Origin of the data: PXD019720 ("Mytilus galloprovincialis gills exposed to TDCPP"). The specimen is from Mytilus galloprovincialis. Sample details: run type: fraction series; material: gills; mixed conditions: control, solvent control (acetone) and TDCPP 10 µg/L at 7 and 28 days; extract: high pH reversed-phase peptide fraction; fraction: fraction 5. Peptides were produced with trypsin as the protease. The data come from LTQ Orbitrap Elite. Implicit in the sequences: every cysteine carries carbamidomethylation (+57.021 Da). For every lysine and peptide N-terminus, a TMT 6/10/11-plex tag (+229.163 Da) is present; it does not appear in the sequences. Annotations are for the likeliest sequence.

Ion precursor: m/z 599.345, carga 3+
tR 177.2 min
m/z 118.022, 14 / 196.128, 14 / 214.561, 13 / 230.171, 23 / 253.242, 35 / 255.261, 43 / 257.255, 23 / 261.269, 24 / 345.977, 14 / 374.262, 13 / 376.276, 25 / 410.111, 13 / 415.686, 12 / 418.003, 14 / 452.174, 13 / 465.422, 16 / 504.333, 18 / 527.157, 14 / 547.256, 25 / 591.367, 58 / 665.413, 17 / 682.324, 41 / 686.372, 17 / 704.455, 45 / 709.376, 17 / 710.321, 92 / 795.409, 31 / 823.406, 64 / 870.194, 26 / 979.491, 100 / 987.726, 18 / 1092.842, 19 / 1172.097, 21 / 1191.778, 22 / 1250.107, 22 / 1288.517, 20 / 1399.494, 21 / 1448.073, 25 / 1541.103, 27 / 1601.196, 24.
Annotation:
y1+ +K 376.276
y2+ +Q 504.333
y3+ +S 591.367
y4+ +L 704.455
b3+ +DDS 547.256
b4+ +Y 710.321
b5+ +L 823.406
b7+ +VG 979.491
a4+ 682.324
a5+ 795.409
whole tag 230.171
Putative peptide: DDSYLVGILSQK (confidence 0.99)
Mods: only the fixed ones | Formula: C75[13C]8H136N16[15N]2O25 | Matched intensity: 48% | Bonds covered: 8 of 11 | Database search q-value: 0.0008 | From protein: Cytochrome b5 heme-binding domain-containing protein (MGAL_10B077326, A0A8B6BJL7) | Residues: 44-55 | Species: Mytilus galloprovincialis | Stretches of unproven order: D1-S3, V6-G7